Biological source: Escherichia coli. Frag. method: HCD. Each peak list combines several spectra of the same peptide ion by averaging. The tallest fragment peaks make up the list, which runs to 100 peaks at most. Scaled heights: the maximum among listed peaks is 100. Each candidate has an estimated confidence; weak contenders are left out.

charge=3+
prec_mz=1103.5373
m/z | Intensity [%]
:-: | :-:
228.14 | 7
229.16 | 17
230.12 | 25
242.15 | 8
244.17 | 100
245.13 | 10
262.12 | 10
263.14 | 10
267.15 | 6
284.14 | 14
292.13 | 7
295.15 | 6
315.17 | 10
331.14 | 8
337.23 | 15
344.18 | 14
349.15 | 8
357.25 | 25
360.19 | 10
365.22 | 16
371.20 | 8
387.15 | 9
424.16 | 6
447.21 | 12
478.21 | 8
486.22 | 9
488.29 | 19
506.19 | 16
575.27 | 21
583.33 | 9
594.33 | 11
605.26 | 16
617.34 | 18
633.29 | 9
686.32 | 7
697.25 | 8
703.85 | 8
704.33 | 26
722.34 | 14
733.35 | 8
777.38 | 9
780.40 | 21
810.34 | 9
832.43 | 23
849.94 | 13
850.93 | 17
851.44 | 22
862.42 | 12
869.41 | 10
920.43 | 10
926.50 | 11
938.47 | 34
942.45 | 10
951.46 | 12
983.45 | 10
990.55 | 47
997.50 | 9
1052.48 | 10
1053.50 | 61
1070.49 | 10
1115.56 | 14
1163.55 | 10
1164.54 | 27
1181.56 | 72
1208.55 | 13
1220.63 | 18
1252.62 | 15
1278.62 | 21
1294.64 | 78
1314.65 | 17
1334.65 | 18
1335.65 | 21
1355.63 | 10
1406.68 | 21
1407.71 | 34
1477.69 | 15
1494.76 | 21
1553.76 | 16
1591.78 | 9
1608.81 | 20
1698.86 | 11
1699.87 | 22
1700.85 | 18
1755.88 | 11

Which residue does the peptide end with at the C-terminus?
Lysine (K)

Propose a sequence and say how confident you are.
#1 VVGDDFAKPWYQFFNSLLQDSAYEMLPK [very high]

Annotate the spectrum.
242.15: int. LQ
244.17: y2
245.13: int. ML
262.12: int. FN
267.15: int. FF-CO
284.14: int. PW
292.13: int. YQ
295.15: int. FF
315.17: int. NSL
331.14: int. FNS-H2O
349.15: int. FNS
357.25: y3
371.20: b4
387.15: int. VGDD
424.16: int. YEM
447.21: int. PWY
478.21: int. WYQ
486.22: b5
488.29: y4
575.27: int. PWYQ
617.34: y5
633.29: b6
686.32: b7-H2O
703.85: b12^2+
704.33: b7
722.34: int. PWYQF
777.38: b13^2+
780.40: y6
832.43: b8
851.44: y7
869.41: int. PWYQFF
938.47: y8
942.45: b16-H2O^2+
951.46: b16^2+
1053.50: y9
1115.56: b10
1163.55: y10-H2O
1164.54: y10-NH3
1181.56: y10
1278.62: b11
1294.64: y11
1406.68: b12
1407.71: b12 isotope
1494.76: y13
1553.76: b13
1591.78: y14-NH3
1608.81: y14
1755.88: y15

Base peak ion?
For m/z 244.17, the assignment is y2: the last 2 residues (PK), charge 1+.

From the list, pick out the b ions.
b4, b5, b6, b7, b8, b10, b11, b12, b13 and b16.